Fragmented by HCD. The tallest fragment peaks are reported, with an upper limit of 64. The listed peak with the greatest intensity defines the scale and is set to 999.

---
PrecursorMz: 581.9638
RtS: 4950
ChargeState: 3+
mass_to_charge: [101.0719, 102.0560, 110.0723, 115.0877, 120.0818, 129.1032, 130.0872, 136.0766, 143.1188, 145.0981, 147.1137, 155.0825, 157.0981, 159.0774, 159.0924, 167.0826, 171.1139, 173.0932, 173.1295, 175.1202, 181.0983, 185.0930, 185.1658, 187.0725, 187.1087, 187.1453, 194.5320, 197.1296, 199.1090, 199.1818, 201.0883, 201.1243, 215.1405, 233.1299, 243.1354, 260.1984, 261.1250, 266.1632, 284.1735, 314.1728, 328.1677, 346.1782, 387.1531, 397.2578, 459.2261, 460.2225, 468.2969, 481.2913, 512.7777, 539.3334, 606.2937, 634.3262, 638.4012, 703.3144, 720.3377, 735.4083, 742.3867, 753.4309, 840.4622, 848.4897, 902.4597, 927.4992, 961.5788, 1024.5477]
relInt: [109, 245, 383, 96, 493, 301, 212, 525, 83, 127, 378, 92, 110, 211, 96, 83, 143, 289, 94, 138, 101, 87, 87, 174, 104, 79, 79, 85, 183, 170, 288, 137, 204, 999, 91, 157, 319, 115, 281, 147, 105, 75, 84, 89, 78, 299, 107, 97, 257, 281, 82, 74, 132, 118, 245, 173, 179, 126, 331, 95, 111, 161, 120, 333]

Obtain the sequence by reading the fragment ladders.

Neutral precursor mass: 1742.870 Da, from m/z 581.9638 at charge 3+.

With water plus a proton (19.018) as the starting point, the y ladder from the C-terminus reads:
y1 147.1137: +128.0959 = K
y2 284.1735: +137.0598 = H
y3 397.2578: +113.0843 = L/I
y4 468.2969: +71.0391 = A
y5 539.3334: +71.0365 = A
y6 638.4012: +99.0678 = V
y7 753.4309: +115.0297 = D
y8 840.4622: +87.0313 = S
y9 927.4992: +87.0370 = S
y10 1024.5477: +97.0485 = P
Delta (MH+ - last y): 719.33 = a stretch of undetermined residues

Reading from the N-terminal end, the b series starts at a proton (1.007):
b2 261.1250: +260.1177 = a gap (could be L/I + M(+15.99), or P + Y, in either order)
b4 459.2261: +198.1011 = a gap (could be P + T, in either order)
b5 606.2937: +147.0676 = F
b6 720.3377: +114.0440 = N

That gives {260.1177}{198.1011}FNPSSDVAALHK; these steps do not settle the rest. Leu and Ile weigh the same, so both are written L.

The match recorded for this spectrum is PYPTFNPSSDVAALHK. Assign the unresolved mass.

260.1177: PY, 260.116 by calculation
198.1011: PT, 198.100 by calculation
Whole peptide: calculated 1742.863 Da, measured 1742.870.

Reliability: 0.99
Labelled peaks: 110.0723 = immonium H; 120.0818 = immonium F; 129.1032 = y1-H2O; 130.0872 = y1-NH3; 136.0766 = immonium Y; 143.1188 = internal VA-CO; 147.1137 = y1; 157.0981 = internal PS-CO; 167.0826 = internal PS-H2O; 171.1139 = internal VA; 181.0983 = internal PT-H2O; 185.0930 = internal PS; 199.1090 = internal PT; 233.1299 = a2; 261.1250 = b2; 266.1632 = y2-H2O; 284.1735 = y2; 328.1677 = internal PTF-H2O; 346.1782 = internal PTF; 387.1531 = internal PSSD; 397.2578 = y3; 459.2261 = b4; 460.2225 = internal PTFN; 468.2969 = y4; 512.7777 = y10++; 539.3334 = y5; 606.2937 = b5; 634.3262 = y12-H2O++; 638.4012 = y6; 703.3144 = b6-NH3; 720.3377 = b6; 742.3867 = y14++; 753.4309 = y7; 840.4622 = y8; 927.4992 = y9; 1024.5477 = y10